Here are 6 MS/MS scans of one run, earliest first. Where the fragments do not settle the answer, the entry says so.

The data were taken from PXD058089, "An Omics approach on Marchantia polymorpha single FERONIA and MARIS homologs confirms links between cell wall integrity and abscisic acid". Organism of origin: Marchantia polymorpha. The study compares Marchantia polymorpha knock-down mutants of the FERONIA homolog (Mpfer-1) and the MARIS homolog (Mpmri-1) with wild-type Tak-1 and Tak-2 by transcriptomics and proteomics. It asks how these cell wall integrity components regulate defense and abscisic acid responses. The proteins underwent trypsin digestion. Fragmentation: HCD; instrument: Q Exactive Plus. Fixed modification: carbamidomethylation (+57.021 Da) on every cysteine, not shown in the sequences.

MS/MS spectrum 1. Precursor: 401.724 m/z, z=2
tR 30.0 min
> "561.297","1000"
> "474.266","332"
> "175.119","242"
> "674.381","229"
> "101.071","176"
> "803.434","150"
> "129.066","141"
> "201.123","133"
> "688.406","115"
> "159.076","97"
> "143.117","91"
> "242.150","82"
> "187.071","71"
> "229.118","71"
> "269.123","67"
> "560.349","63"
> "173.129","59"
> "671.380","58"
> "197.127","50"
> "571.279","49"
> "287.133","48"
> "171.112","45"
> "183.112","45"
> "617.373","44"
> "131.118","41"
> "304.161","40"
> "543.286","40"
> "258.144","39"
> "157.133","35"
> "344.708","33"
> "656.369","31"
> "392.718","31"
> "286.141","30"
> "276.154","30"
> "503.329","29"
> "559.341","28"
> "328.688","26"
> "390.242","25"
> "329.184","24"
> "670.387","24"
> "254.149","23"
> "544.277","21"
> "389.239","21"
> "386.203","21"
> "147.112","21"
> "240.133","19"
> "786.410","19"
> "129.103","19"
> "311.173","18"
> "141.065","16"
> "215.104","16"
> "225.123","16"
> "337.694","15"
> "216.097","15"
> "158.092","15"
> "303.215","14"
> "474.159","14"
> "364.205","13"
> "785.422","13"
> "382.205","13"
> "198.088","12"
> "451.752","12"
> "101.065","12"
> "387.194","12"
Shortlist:
1. GALSAVER - 80%
Peaks accounted for:
> "561.297","1000" (y5)
> "474.266","332" (y4)
> "175.119","242" (y1)
> "674.381","229" (y6)
> "101.071","176" (a2)
> "803.434","150" (unassigned)
> "129.066","141" (b2)
> "201.123","133" (internal-LS)
> "688.406","115" (unassigned)
> "159.076","97" (internal-SA)
> "143.117","91" (internal-AV-CO)
> "242.150","82" (b3)
> "187.071","71" (unassigned)
> "229.118","71" (internal-VE)
> "269.123","67" (unassigned)
> "560.349","63" (unassigned)
> "173.129","59" (internal-LS-CO)
> "671.380","58" (unassigned)
> "197.127","50" (unassigned)
> "571.279","49" (unassigned)
> "287.133","48" (y2-NH3)
> "171.112","45" (internal-AV)
> "183.112","45" (internal-LS-H2O)
> "617.373","44" (unassigned)
> "131.118","41" (unassigned)
> "304.161","40" (y2)
> "543.286","40" (y5-H2O)
> "258.144","39" (internal-SAV)
> "157.133","35" (unassigned)
> "344.708","33" (unassigned)
> "656.369","31" (y6-H2O)
> "392.718","31" (p-H2O^2)
> "286.141","30" (unassigned)
> "276.154","30" (unassigned)
> "503.329","29" (unassigned)
> "559.341","28" (unassigned)
> "328.688","26" (y6-H2O^2)
> "390.242","25" (unassigned)
> "329.184","24" (b4)
> "670.387","24" (unassigned)
> "254.149","23" (unassigned)
> "544.277","21" (y5-NH3)
> "389.239","21" (unassigned)
> "386.203","21" (y3-NH3)
> "147.112","21" (unassigned)
> "240.133","19" (internal-SAV-H2O)
> "786.410","19" (unassigned)
> "129.103","19" (unassigned)
> "311.173","18" (b4-H2O)
> "141.065","16" (internal-SA-H2O)
> "215.104","16" (unassigned)
> "225.123","16" (unassigned)
> "337.694","15" (y6^2)
> "216.097","15" (unassigned)
> "158.092","15" (y1-NH3)
> "303.215","14" (unassigned)
> "474.159","14" (unassigned)
> "364.205","13" (y7-H2O^2)
> "785.422","13" (unassigned)
> "382.205","13" (b5-H2O)
> "198.088","12" (unassigned)
> "451.752","12" (unassigned)
> "101.065","12" (unassigned)
> "387.194","12" (unassigned)

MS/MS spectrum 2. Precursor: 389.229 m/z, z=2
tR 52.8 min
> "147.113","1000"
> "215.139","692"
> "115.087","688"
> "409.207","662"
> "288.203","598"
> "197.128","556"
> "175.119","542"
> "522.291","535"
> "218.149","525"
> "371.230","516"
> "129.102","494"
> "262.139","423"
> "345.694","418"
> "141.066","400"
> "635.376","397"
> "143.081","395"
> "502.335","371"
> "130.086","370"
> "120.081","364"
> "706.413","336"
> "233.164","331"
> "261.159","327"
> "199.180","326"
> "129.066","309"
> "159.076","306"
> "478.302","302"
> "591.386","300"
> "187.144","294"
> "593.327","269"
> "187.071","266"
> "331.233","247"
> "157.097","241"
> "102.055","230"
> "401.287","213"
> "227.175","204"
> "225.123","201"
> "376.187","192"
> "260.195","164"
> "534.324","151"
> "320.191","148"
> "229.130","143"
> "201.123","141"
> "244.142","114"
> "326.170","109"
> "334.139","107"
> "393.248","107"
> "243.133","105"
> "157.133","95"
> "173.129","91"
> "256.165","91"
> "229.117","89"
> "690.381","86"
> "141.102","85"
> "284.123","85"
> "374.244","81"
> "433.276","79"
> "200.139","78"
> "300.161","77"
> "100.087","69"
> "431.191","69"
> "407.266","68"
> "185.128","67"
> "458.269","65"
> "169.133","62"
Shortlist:
1. AALIFDK - 95%
Mods: none
Peaks accounted for:
> "147.113","1000" (y1)
> "215.139","692" (unassigned)
> "115.087","688" (a2)
> "409.207","662" (y3)
> "288.203","598" (unassigned)
> "197.128","556" (unassigned)
> "175.119","542" (unassigned)
> "522.291","535" (y4)
> "218.149","525" (unassigned)
> "371.230","516" (unassigned)
> "129.102","494" (y1-H2O)
> "262.139","423" (y2)
> "345.694","418" (unassigned)
> "141.066","400" (unassigned)
> "635.376","397" (y5)
> "143.081","395" (b2)
> "502.335","371" (unassigned)
> "130.086","370" (y1-NH3)
> "120.081","364" (imm. F)
> "706.413","336" (y6)
> "233.164","331" (unassigned)
> "261.159","327" (unassigned)
> "199.180","326" (unassigned)
> "129.066","309" (unassigned)
> "159.076","306" (unassigned)
> "478.302","302" (unassigned)
> "591.386","300" (unassigned)
> "187.144","294" (unassigned)
> "593.327","269" (unassigned)
> "187.071","266" (unassigned)
> "331.233","247" (unassigned)
> "157.097","241" (unassigned)
> "102.055","230" (unassigned)
> "401.287","213" (unassigned)
> "227.175","204" (unassigned)
> "225.123","201" (unassigned)
> "376.187","192" (internal-IFD)
> "260.195","164" (unassigned)
> "534.324","151" (unassigned)
> "320.191","148" (unassigned)
> "229.130","143" (unassigned)
> "201.123","141" (unassigned)
> "244.142","114" (unassigned)
> "326.170","109" (unassigned)
> "334.139","107" (unassigned)
> "393.248","107" (unassigned)
> "243.133","105" (unassigned)
> "157.133","95" (unassigned)
> "173.129","91" (unassigned)
> "256.165","91" (b3)
> "229.117","89" (unassigned)
> "690.381","86" (unassigned)
> "141.102","85" (unassigned)
> "284.123","85" (unassigned)
> "374.244","81" (internal-LIF)
> "433.276","79" (unassigned)
> "200.139","78" (unassigned)
> "300.161","77" (unassigned)
> "100.087","69" (unassigned)
> "431.191","69" (unassigned)
> "407.266","68" (unassigned)
> "185.128","67" (unassigned)
> "458.269","65" (unassigned)
> "169.133","62" (unassigned)

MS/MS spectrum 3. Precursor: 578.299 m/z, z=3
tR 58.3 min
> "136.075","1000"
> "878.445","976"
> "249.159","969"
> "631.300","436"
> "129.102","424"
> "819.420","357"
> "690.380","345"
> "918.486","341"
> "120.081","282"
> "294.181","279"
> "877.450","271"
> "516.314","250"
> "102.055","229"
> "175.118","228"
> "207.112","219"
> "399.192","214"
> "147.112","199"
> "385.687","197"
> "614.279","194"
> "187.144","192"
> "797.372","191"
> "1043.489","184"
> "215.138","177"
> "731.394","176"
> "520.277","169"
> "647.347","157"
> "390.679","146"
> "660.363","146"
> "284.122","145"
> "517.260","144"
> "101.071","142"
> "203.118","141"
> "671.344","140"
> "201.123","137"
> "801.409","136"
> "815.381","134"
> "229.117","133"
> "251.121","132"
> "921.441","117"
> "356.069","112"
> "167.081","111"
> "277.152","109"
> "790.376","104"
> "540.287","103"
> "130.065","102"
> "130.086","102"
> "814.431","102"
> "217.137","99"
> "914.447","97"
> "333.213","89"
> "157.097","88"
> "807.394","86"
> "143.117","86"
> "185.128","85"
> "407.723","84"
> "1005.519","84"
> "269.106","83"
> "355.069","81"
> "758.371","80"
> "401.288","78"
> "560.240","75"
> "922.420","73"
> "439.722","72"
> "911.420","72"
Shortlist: no reliable match

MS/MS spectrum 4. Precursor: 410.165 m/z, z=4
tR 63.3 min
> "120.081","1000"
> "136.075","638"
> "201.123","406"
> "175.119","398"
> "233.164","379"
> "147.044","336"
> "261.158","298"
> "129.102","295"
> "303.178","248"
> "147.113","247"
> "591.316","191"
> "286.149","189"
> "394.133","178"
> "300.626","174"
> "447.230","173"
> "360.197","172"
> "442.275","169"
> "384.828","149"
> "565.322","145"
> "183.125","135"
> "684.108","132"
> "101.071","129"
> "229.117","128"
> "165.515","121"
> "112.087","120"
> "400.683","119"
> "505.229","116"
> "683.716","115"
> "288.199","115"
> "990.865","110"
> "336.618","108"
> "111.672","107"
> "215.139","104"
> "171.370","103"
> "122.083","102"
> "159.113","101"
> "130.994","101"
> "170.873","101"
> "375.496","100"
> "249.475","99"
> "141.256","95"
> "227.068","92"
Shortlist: not identified

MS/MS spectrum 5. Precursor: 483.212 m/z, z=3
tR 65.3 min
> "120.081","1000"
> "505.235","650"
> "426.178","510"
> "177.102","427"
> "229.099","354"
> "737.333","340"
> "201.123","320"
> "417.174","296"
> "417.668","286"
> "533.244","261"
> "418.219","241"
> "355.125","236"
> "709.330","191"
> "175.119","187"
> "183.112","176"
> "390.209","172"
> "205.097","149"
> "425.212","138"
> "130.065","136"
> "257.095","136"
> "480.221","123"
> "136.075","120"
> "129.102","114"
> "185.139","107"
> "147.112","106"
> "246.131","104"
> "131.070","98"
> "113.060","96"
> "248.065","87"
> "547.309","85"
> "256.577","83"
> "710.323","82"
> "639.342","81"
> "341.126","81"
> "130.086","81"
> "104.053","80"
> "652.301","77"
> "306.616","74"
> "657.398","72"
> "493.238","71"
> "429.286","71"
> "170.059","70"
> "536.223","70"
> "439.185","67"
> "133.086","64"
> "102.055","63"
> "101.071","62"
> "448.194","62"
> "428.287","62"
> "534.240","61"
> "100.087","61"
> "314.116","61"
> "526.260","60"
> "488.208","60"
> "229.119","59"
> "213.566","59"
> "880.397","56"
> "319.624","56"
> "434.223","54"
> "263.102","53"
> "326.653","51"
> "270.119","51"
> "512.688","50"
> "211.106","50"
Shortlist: no reliable match

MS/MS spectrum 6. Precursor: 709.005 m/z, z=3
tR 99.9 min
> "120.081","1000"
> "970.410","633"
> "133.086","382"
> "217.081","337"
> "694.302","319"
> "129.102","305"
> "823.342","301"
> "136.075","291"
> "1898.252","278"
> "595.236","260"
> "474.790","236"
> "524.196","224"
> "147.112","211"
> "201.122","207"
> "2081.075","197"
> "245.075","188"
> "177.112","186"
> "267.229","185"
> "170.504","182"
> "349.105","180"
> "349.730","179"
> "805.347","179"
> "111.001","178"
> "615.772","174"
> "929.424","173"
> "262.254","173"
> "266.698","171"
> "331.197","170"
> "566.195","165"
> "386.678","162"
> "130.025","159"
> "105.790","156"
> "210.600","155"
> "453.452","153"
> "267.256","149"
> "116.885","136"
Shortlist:
1. DENTGLVEAIIFEVADM[Oxidation]DK - 90%
Mods: oxidation on M17
Peaks accounted for:
> "120.081","1000" (imm. F)
> "970.410","633" (y8)
> "133.086","382" (unassigned)
> "217.081","337" (a2)
> "694.302","319" (y6)
> "129.102","305" (y1-H2O)
> "823.342","301" (y7)
> "136.075","291" (unassigned)
> "1898.252","278" (unassigned)
> "595.236","260" (y5)
> "474.790","236" (unassigned)
> "524.196","224" (y4)
> "147.112","211" (y1)
> "201.122","207" (unassigned)
> "2081.075","197" (unassigned)
> "245.075","188" (b2)
> "177.112","186" (unassigned)
> "267.229","185" (unassigned)
> "170.504","182" (unassigned)
> "349.105","180" (unassigned)
> "349.730","179" (unassigned)
> "805.347","179" (unassigned)
> "111.001","178" (unassigned)
> "615.772","174" (unassigned)
> "929.424","173" (b9)
> "262.254","173" (unassigned)
> "266.698","171" (unassigned)
> "331.197","170" (unassigned)
> "566.195","165" (unassigned)
> "386.678","162" (unassigned)
> "130.025","159" (unassigned)
> "105.790","156" (unassigned)
> "210.600","155" (unassigned)
> "453.452","153" (unassigned)
> "267.256","149" (unassigned)
> "116.885","136" (unassigned)